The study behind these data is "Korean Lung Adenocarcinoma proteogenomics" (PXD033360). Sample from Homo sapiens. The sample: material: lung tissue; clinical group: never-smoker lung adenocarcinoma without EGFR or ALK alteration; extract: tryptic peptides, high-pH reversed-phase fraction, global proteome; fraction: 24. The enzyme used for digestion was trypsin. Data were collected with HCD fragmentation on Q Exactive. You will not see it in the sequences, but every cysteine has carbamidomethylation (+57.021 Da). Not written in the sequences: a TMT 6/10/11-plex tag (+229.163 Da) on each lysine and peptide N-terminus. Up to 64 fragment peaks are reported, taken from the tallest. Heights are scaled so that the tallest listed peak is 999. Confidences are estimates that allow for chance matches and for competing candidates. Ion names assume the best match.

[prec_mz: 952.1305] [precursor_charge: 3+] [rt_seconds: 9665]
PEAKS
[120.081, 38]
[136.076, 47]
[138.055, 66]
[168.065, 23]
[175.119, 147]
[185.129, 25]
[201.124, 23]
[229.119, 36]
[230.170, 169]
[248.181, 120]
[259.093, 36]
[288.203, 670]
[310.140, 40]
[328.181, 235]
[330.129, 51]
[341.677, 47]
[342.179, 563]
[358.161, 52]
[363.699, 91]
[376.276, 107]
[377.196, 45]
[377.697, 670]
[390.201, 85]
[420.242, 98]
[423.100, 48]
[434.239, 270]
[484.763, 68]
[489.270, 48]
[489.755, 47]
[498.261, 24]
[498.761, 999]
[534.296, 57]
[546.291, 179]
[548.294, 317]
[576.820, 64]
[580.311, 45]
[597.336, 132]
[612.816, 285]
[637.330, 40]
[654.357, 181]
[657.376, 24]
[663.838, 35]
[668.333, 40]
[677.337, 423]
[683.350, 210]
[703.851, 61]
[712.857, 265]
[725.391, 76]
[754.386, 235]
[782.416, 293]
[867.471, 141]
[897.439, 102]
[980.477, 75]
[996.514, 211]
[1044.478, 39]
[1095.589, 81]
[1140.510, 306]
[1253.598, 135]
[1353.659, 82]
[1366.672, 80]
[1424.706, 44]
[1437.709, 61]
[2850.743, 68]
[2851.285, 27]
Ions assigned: y1 at 175.119, y2 at 288.203, y5 at 597.336, y6 at 654.357, y7 at 725.391, y8 at 782.416, y9 at 897.439, y10 at 1044.478, b1 at 390.201, b2 at 489.270, b3 at 546.291, b4 at 683.350, b4++ at 342.179, b5 at 754.386, b5++ at 377.697, b6 at 867.471, b6++ at 434.239, b7 at 996.514, b7++ at 498.761, b8 at 1095.589, b8++ at 548.294, b9++ at 612.816, b10 at 1353.659, b10++ at 677.337, b11 at 1424.706, b11++ at 712.857, y5-NH3 at 580.311, y6-NH3 at 637.330, y10-CH4SO at 980.477, y11-CH4SO at 1140.510, y12-CH4SO at 1253.598, y13-CH4SO at 1366.672, y14-CH4SO at 1437.709, b7-H2O++ at 489.755, b10-H2O++ at 668.333, b11-H2O++ at 703.851, internal AL at 185.129, internal EV-CO at 201.124, internal EV at 229.119, internal EE at 259.093, internal PPD at 310.140, internal EEA at 330.129, internal EVE at 358.161, internal CM[+15.9949]D at 423.100, intact tag at 230.170
Assignment: CVGHALEVEEALLCM[+15.9949]DGAGPPDLR
Estimated confidence: 99%
Modified residues: oxidation on M15
Formula: C117[13C]4H197N32[15N]O40S3
Calculated monoisotopic mass: 2853.3662 Da
Precursor error: +1.2 ppm
Bond coverage: 19 of 23
Protein match: Thymidine phosphorylase (TYMP, P19971)
Taxon: Homo sapiens
Residues whose order the peaks leave open: L12-C14, P20-D22